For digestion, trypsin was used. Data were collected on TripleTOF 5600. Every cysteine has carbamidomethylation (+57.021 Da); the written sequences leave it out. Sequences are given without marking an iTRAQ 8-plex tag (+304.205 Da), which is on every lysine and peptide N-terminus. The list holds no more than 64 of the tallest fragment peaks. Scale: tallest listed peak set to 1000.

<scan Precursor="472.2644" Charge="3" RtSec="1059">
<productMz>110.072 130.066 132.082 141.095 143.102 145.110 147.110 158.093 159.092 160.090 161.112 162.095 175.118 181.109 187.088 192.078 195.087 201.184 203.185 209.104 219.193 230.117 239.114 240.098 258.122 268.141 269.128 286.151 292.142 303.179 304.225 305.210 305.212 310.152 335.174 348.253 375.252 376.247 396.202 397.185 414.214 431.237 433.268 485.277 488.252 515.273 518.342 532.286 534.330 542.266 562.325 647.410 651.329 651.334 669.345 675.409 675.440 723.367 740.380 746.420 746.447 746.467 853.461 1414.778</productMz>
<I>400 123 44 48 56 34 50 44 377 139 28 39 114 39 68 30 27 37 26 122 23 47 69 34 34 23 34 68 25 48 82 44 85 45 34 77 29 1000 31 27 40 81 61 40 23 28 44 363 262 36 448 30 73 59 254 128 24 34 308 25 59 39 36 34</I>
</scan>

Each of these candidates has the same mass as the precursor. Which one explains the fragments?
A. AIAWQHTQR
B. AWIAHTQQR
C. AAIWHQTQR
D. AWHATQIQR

Pick B, AWIAHTQQR. Matched fragment ions of the b and y series: 6 for A, 12 for B, 7 for C and 5 for D.

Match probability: 99%
Peak identities: y1+ at 175.118, y2+ at 303.179, y3+ at 431.237, y4+ at 532.286, y5+ at 669.345, y5++ at 335.174, y6+ at 740.380, y7+ at 853.461, b1+ at 376.247, b2+ at 562.325, b3+ at 675.409, b4+ at 746.447, y1-NH3+ at 158.093, y2-NH3+ at 286.151, y3-NH3+ at 414.214, y5-H2O+ at 651.334, y6-NH3+ at 723.367, a1+ at 348.253, a2+ at 534.330, a3+ at 647.410, p+ at 1414.778, int(AH-CO) at 181.109, int(AH) at 209.104, int(HT) at 239.114, int(AHT-H2O) at 292.142, int(AHT) at 310.152, imm. H at 110.072, imm. W at 159.092, whole tag at 305.212